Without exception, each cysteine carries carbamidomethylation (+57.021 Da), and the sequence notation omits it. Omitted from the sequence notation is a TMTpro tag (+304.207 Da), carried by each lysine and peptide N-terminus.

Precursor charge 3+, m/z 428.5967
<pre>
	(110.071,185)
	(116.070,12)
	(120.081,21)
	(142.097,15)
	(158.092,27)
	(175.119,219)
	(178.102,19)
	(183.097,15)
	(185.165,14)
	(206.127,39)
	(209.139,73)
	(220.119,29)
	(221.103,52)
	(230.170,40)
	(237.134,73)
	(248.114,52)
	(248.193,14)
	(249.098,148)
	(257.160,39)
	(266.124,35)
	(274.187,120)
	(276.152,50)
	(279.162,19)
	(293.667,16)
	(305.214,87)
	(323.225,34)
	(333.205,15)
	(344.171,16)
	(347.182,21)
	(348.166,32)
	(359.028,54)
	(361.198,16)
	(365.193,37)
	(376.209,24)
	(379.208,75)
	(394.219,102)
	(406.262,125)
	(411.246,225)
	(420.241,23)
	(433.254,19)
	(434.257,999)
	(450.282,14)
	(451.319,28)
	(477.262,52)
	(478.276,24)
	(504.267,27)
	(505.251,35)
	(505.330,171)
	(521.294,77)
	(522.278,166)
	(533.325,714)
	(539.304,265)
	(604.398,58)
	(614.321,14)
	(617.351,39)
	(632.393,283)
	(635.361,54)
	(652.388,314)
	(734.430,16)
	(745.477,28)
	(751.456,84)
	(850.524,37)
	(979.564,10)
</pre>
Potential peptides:
1. EVVLQHVR, firm
PTMs: only the fixed ones
Precursor error: +0.0 ppm
Explained intensity: 83%
Bonds covered: 7 of 7
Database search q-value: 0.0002
Protein match: Thrombomodulin (Thbd, P15306)
Residues: 562-569
Protein's organism: Mus musculus
Explained peaks: 110.071 imm H; 158.092 y1-NH3; 175.119 y1; 206.127 y3^2; 209.139 HV-CO internal; 237.134 HV internal; 257.160 y2-NH3; 266.124 QH internal; 274.187 y2; 305.214 cleaved tag; 365.193 QHV internal; 379.208 LQH internal; 394.219 y3-NH3; 406.262 a1; 411.246 y3; 434.257 b1; 478.276 VLQH internal; 505.330 a2; 521.294 y4-H2O; 522.278 y4-NH3; 533.325 b2; 539.304 y4; 604.398 a3; 632.393 b3; 635.361 y5-NH3; 652.388 y5; 734.430 y6-NH3; 745.477 b4; 751.456 y6; 850.524 y7

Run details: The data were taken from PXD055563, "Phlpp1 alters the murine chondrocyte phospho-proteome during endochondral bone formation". Sampled organism(s): Mus musculus. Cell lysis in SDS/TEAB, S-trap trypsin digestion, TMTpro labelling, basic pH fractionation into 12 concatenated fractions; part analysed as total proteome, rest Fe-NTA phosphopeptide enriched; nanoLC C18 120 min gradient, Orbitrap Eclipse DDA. Recorded for this sample: material: chondrocytes; extract: total protein (unenriched); fraction: 03. Proteolysis: trypsin.